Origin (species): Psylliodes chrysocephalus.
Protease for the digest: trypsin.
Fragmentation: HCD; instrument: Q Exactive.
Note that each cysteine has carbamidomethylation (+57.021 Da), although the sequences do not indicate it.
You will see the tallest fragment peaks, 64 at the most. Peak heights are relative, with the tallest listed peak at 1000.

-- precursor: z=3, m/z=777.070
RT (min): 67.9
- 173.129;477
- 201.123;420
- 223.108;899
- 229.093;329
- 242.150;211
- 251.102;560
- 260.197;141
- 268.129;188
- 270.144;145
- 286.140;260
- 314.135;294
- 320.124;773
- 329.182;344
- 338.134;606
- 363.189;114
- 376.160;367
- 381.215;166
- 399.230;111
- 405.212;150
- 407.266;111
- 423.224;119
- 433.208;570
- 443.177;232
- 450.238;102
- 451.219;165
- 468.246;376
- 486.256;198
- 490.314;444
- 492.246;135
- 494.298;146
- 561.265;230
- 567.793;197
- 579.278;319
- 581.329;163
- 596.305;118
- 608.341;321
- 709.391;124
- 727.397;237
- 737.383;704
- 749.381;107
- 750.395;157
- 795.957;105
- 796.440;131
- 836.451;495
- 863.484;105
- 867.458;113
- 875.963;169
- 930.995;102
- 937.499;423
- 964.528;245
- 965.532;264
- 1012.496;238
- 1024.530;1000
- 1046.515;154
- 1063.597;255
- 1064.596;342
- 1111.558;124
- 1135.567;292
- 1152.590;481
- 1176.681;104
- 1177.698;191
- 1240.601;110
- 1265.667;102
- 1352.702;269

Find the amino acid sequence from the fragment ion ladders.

Precursor record: m/z 777.070 | charge 3+ | neutral mass 2328.188 Da.

y ladder, read from the C-terminal end, beginning with water plus a proton (19.018):
y2 260.197: +241.179 = a mass that would fit K + L/I
y3 407.266: +147.069 = F
y4 494.298: +87.032 = S
y5 608.341: +114.043 = N
y6 737.383: +129.042 = E
y7 836.451: +99.068 = V
y8 937.499: +101.048 = T
y9 1024.530: +87.031 = S
y10 1152.590: +128.060 = Q
y11 1265.667: +113.077 = L/I
y12 1352.702: +87.035 = S
Gap from the last y ion to MH+: 976.49 = an unread stretch

b ions, from the N-terminus, starting at a proton (1.007):
b2 251.102: +250.095 = a mass that would fit S + Y
b3 338.134: +87.032 = S
b4 451.219: +113.085 = L/I
b5 579.278: +128.059 = Q

Between the cleavages of b 579.278 and y 1352.702, by the precursor mass: 398.22 = an unread stretch

So far the sequence reads <250.095>SLQ<398.22>SLQSTVENSF<241.179>, with masses in place of the unread parts. L is written for L/I.

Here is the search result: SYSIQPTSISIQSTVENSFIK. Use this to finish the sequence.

SY weighs 250.095, for the gap of 250.095.
PTSI weighs 398.217, for the gap of 398.22.
IK weighs 241.179, for the gap of 241.179.
Peptide mass: 2328.185 Da (calculated).

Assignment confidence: very high, 99%
Fragment ions: 260.197 (y2) | 407.266 (y3) | 494.298 (y4) | 608.341 (y5) | 737.383 (y6) | 836.451 (y7) | 937.499 (y8) | 1024.530 (y9) | 1152.590 (y10) | 1265.667 (y11) | 1352.702 (y12) | 875.963 (y16²⁺) | 251.102 (b2) | 338.134 (b3) | 451.219 (b4) | 579.278 (b5) | 1135.567 (y10-NH3) | 567.793 (y10-H2O²⁺) | 867.458 (y16-NH3²⁺) | 930.995 (y17-H2O²⁺) | 320.124 (b3-H2O) | 433.208 (b4-H2O) | 561.265 (b5-H2O) | 1046.515 (b10-H2O) | 223.108 (a2) | 423.224 (a4) | 173.129 (internal SI-CO) | 201.123 (internal SI) | 242.150 (internal IQ) | 268.129 (internal PTS-H2O) | 286.140 (internal PTS) | 329.182 (internal SIQ) | 486.256 (internal PTSIS) | 492.246 (internal YSIQ)